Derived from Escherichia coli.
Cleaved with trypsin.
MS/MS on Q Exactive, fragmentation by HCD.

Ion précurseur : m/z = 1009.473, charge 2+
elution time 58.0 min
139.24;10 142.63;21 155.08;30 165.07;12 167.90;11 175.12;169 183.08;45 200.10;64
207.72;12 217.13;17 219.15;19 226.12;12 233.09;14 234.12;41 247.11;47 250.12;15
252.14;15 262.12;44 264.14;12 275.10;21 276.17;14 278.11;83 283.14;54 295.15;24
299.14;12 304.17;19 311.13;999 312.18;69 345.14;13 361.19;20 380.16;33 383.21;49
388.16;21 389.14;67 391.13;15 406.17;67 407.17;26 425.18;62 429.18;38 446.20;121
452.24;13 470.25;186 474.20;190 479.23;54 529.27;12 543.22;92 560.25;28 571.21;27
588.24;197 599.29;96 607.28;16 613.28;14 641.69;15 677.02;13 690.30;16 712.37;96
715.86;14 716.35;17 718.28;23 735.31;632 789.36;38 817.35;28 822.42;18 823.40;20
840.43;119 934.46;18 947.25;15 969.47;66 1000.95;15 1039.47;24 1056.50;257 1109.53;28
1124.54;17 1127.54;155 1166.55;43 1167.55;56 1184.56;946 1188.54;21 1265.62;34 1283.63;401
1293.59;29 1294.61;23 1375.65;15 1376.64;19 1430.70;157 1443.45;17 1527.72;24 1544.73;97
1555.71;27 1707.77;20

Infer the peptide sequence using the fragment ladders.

The neutral mass of the precursor (m/z 1009.473, 2+) is 2016.931 Da.

Take water plus a proton (19.018) as the start and read the y series from the C-terminus:
y1 175.12: +156.10 = R
y2 312.18: +137.06 = H
y3 383.21: +71.03 = A
y4 470.25: +87.04 = S
y5 599.29: +129.04 = E
y6 712.37: +113.08 = L/I
y7 840.43: +128.06 = Q
y8 969.47: +129.04 = E
y9 1056.50: +87.03 = S
y10 1127.54: +71.04 = A
y11 1184.56: +57.02 = G
y12 1283.63: +99.07 = V
y13 1430.70: +147.07 = F
Beyond the last y ion, up to the whole peptide (MH+): 587.24 = residues left unassigned

b series, reading in from the N-terminus, initial value a proton (1.007):
b? 183.08: +182.07 = residues left unassigned
b? 311.13: +128.05 = Q
b? 474.20: +163.07 = Y
b? 588.24: +114.04 = N
b? 735.31: +147.07 = F

These steps get as far as [gap 182.07]QYNFVGASEQLESAHR, leaving the gaps open. Mass does not tell L from I, so L stands for either.

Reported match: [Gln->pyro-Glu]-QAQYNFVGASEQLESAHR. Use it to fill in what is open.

The gap of 182.07 is [Gln->pyro-Glu]-QA, calculated 182.069.
Peptide mass: 2016.929 Da (calculated).

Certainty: 0.99
Peak identities: 155.08: a(2) | 165.07: b(2)-H2O | 175.12: y(1) | 183.08: b(2) | 200.10: AQ internal | 234.12: NF-CO internal | 250.12: YN-CO internal | 262.12: NF internal | 278.11: YN internal | 283.14: a(3) | 295.15: y(2)-NH3 | 304.17: FVG internal | 311.13: b(3) | 312.18: y(2) | 361.19: NFV internal | 383.21: y(3) | 406.17: QYN internal | 425.18: YNF internal | 446.20: a(4) | 452.24: y(4)-H2O | 470.25: y(4) | 474.20: b(4) | 560.25: a(5) | 571.21: b(5)-NH3 | 588.24: b(5) | 599.29: y(5) | 712.37: y(6) | 715.86: y(13)(2+) | 718.28: b(6)-NH3 | 735.31: b(6) | 817.35: b(7)-NH3 | 822.42: y(7)-H2O | 823.40: y(7)-NH3 | 840.43: y(7) | 969.47: y(8) | 1000.95: precursor-NH3(2+) | 1039.47: y(9)-NH3 | 1056.50: y(9) | 1109.53: y(10)-H2O | 1127.54: y(10) | 1166.55: y(11)-H2O | 1167.55: y(11)-NH3 | 1184.56: y(11) | 1265.62: y(12)-H2O | 1283.63: y(12) | 1430.70: y(13) | 1527.72: y(14)-NH3